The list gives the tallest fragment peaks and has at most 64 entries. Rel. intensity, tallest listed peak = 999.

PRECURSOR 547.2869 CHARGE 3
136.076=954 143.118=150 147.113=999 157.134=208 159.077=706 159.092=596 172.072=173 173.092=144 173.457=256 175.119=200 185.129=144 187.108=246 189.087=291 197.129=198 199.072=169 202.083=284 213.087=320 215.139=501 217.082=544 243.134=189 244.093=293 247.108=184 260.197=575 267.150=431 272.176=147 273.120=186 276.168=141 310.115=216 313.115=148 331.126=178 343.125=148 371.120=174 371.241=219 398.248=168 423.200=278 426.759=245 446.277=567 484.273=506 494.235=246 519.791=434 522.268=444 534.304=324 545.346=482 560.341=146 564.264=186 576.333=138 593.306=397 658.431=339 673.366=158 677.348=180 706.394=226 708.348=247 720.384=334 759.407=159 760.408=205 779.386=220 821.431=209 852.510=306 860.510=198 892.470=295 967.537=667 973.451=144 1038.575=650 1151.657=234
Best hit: TGNSELAN[+0.9840]GHLVWLK
Posterior probability: 0.99
Calculated monoisotopic mass: 1638.8366 Da
Precursor mass error: +1.4 ppm
Share of listed intensity explained: 59%
Bonds covered: 12 of 14
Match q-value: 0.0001
Source protein: Outer membrane autotransporter barrel domain protein (HMPREF0397_1639, D5REK4)
Residues: 558-572
Protein's organism: Fusobacterium nucleatum
Residues whose order the peaks leave open: T1-G2, S4-E5
Peak annotations: 147.113 (y1); 157.134 (int. LA-CO); 159.077 (b2); 159.092 (immonium W); 172.072 (int. GN); 185.129 (int. LA); 189.087 (int. SE-CO); 199.072 (int. SE-H2O); 202.083 (int. NS); 215.139 (int. EL-CO); 217.082 (int. SE); 243.134 (int. EL); 244.093 (int. AN[+0.9840]G); 260.197 (y2); 273.120 (b3); 310.115 (int. N[+0.9840]GH); 313.115 (int. NSE-H2O); 331.126 (int. NSE); 343.125 (b4-NH3); 398.248 (y6 2+); 423.200 (int. N[+0.9840]GHL); 426.759 (y7 2+); 446.277 (y3); 484.273 (y8 2+); 519.791 (y9 2+); 545.346 (y4); 576.333 (y10 2+); 658.431 (y5); 852.510 (y7); 967.537 (y8); 1038.575 (y9); 1151.657 (y10)

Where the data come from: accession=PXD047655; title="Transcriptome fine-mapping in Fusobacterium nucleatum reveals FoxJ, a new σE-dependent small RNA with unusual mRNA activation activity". The material is from Fusobacterium nucleatum subsp. nucleatum ATCC 23726. Recorded for this sample: strain: ATCC 23726; material: cells; genome: NZ_CP028109.1. The digesting enzyme was trypsin. Setup: Orbitrap Fusion, HCD.